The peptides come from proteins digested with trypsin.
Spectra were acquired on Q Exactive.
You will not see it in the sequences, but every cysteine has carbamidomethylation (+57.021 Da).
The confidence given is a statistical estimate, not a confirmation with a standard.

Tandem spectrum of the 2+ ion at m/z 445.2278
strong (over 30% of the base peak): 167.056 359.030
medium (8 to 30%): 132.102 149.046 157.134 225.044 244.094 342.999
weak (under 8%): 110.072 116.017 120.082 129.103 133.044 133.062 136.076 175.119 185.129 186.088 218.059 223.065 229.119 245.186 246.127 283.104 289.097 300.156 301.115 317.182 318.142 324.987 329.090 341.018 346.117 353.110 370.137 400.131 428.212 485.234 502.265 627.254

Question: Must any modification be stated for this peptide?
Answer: Negative.

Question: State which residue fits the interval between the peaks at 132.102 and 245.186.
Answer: The difference is 113.084, which corresponds to leucine or isoleucine (L/I), residue mass 113.084.

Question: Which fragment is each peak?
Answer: 132.102 = y1, 245.186 = y2, 185.129 = b2, 300.156 = b3, 428.212 = b4, 485.234 = b5, 627.254 = b6-18, 157.134 = a2, 133.044 = imm(C(cam))

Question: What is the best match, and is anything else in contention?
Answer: ALDQGCIL (99%)